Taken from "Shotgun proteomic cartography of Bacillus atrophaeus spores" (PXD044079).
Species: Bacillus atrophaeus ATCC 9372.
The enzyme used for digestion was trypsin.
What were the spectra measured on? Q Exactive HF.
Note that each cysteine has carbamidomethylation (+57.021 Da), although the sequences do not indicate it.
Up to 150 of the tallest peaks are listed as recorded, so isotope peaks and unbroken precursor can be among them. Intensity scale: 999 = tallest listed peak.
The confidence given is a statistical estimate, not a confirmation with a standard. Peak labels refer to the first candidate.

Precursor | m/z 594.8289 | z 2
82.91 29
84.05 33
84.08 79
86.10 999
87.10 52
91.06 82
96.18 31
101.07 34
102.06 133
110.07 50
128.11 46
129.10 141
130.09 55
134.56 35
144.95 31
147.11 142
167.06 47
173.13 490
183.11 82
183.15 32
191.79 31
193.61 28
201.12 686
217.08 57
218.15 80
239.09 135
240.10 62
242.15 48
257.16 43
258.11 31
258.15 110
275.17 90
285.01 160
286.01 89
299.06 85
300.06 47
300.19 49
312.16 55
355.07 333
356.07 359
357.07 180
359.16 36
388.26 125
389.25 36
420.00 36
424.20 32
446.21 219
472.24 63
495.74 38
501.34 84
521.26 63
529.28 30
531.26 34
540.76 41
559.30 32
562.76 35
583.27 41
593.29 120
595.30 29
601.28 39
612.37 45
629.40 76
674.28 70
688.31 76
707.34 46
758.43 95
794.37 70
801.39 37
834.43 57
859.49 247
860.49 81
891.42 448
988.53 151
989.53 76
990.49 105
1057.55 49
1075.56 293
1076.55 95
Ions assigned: E-H2O immonium at 84.05 | K-NH3 immonium at 84.08 | L/I immonium at 86.10 | L/I immonium isotope at 87.10 | Q immonium at 101.07 | E immonium at 102.06 | y1-H2O at 129.10 | y1-NH3 at 130.09 | y1 at 147.11 | a2 at 173.13 | b2-H2O at 183.11 | b2 at 201.12 | int(SE) at 217.08 | int(QL) at 242.15 | y2-H2O at 257.16 | y2-NH3 at 258.15 | y2 at 275.17 | b3-H2O at 312.16 | int(TEQ) at 359.16 | y3 at 388.26 | int(TEQL) at 472.24 | y4 at 501.34 | y9-H2O++ at 529.28 | y5-NH3 at 612.37 | y5 at 629.40 | b6 at 688.31 | y6 at 758.43 | b7 at 801.39 | y7 at 859.49 | y7 isotope at 860.49 | y8 at 988.53 | y8 isotope at 989.53 | y9-H2O at 1057.55 | y9 at 1075.56 | y9 isotope at 1076.55
Match: ISETEQLIQK, 0.99
PTMs: none
Chemical formula: C51H89N13O19
Explained intensity: 58%
Bond coverage: 9 of 9
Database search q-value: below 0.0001
Species: Bacillus atrophaeus
Order not fixed by the main ion series: none
Likely also present: TVVPSNPYDAK, 2+, precursor 595.81. Ions: y2 at 218.15 | b3 at 300.19 | y5 at 593.29 | y7 at 794.37 | y8 at 891.42 | y9 at 990.49